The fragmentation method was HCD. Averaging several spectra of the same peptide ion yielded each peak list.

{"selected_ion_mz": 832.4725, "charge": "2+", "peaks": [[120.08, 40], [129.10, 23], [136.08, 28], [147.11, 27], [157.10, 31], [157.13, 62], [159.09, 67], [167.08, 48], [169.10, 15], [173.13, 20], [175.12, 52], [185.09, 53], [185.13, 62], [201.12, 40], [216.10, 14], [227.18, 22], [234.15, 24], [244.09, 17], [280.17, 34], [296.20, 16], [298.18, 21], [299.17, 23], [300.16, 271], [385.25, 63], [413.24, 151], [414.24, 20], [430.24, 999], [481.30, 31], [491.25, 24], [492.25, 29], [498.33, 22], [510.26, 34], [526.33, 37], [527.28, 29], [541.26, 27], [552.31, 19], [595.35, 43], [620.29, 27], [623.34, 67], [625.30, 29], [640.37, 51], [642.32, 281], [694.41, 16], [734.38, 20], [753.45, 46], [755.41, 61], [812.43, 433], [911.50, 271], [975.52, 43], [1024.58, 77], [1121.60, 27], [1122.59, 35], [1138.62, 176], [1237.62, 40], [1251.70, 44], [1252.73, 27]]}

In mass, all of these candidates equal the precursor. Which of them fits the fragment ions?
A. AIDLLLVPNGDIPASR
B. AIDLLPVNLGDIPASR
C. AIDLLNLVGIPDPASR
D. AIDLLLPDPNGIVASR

Candidate C, AIDLLNLVGIPDPASR.

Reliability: secure
Fragment matches:
175.12 y1+
430.24 y4+
642.32 y6+
755.41 y7+
812.43 y8+
911.50 y9+
1024.58 y10+
1138.62 y11+
1251.70 y12+
185.13 b2+
300.16 b3+
413.24 b4+
526.33 b5+
640.37 b6+
753.45 b7+
625.30 y6-NH3+
1121.60 y11-NH3+
623.34 b6-NH3+
157.13 a2+
385.25 a4+
498.33 a5+
129.10 int(VG-CO)
157.10 int(VG)
169.10 int(PA)
227.18 int(LL)
414.24 b4+ iso1
1122.59 y11-NH3+ iso1
1252.73 y12+ iso1